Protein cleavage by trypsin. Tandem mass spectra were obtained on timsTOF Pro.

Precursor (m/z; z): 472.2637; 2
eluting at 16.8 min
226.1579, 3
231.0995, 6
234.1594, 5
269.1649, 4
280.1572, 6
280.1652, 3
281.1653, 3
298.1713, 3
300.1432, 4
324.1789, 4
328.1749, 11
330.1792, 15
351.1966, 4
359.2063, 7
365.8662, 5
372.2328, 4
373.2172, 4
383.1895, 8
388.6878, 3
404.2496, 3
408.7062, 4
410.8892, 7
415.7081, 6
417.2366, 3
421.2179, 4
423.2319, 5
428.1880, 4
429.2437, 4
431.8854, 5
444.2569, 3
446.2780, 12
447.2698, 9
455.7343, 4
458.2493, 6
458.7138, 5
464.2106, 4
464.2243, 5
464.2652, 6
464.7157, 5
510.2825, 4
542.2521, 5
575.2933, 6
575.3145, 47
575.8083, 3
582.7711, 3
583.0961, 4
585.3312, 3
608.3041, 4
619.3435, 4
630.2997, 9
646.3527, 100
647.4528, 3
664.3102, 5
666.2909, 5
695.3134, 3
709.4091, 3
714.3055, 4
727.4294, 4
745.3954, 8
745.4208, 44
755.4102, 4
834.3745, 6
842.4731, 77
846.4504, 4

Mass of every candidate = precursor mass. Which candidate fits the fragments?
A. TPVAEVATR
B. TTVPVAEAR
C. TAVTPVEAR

Select A (TPVAEVATR). Matching b and y ions: 5 for A, 1 for B and 1 for C.

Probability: 99%
Peak labels: {"280.1652": "b3-18", "330.1792": "y3-17", "373.2172": "y7(2+)", "429.2437": "y4-17", "575.3145": "y5", "646.3527": "y6", "745.4208": "y7", "842.4731": "y8"}